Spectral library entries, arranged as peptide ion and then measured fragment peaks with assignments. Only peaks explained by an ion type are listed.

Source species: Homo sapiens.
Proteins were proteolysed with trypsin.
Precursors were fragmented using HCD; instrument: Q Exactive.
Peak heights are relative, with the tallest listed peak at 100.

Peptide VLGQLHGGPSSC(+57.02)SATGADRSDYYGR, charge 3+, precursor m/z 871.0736
185.165 : 26 a2
186.088 : 13 int(GQ)
195.089 : 13 int(HG)
213.160 : 29 b2
223.156 : 6 int(LH-CO)
232.141 : 5 y2
251.150 : 9 int(LH)
252.110 : 6 int(HGG)
270.182 : 5 b3
299.172 : 27 int(LGQ)
370.247 : 4 a4
395.205 : 4 y3
398.241 : 20 b4
412.256 : 5 int(LGQL)
458.719 : 12 y7²⁺
558.268 : 61 y4
620.390 : 11 a6
648.384 : 6 b6
701.301 : 23 y13-NH3²⁺
760.327 : 13 y6
833.358 : 6 y15²⁺
838.056 : 4 y24³⁺
876.870 : 5 y16²⁺
899.404 : 8 y7-NH3
916.431 : 11 y7
925.392 : 27 y17²⁺
945.399 : 6 y18-NH3²⁺
953.908 : 27 y18²⁺
973.408 : 9 y19-H2O²⁺
982.416 : 100 y19²⁺
1014.422 : 5 y8-NH3
1041.943 : 9 y20-H2O²⁺
1050.949 : 45 y20²⁺
1051.447 : 64 y20²⁺+i
1107.497 : 11 y21²⁺
1142.494 : 13 y10-NH3
1191.513 : 5 y23-NH3²⁺
1200.028 : 7 y23²⁺
1200.537 : 15 y23²⁺+i
1314.572 : 4 y12-NH3
1315.573 : 5 y12-NH3+i
1401.609 : 7 y13-NH3
Confidence in the match: very strong, 99%

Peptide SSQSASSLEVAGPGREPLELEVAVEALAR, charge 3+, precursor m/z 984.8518
198.088 : 11 int(SQ-H2O)
199.108 : 8 int(EP-CO)
201.124 : 18 int(SL)
216.098 : 16 int(SQ)
227.103 : 15 int(EP)
243.134 : 9 int(LE)
285.120 : 17 b3-H2O
300.156 : 13 int(EVA)
303.130 : 7 b3
340.188 : 7 int(EPL)
372.149 : 14 b4-H2O
390.167 : 9 b4
430.279 : 34 y4
443.188 : 10 b5-H2O
461.198 : 7 b5
559.325 : 10 y5
658.390 : 13 y6
729.429 : 29 y7
828.496 : 31 y8
925.015 : 28 y17²⁺
953.525 : 50 y18²⁺
954.028 : 70 y18²⁺+i
957.538 : 21 y9
989.044 : 58 y19²⁺
1038.583 : 44 y20²⁺
1070.630 : 22 y10
1094.581 : 9 y21-NH3²⁺
1103.102 : 40 y21²⁺
1103.601 : 65 y21²⁺+i
1159.647 : 24 y22²⁺
1199.679 : 10 y11
1203.160 : 36 y23²⁺
1238.179 : 9 y24-NH3²⁺
1246.687 : 54 y24²⁺
1247.178 : 100 y24²⁺+i
1282.199 : 26 y25²⁺
1282.693 : 52 y25²⁺+i
1317.204 : 12 y26-NH3²⁺
1325.716 : 43 y26²⁺
1409.807 : 38 y13
1538.834 : 14 y14
Confidence in the match: very strong, 98%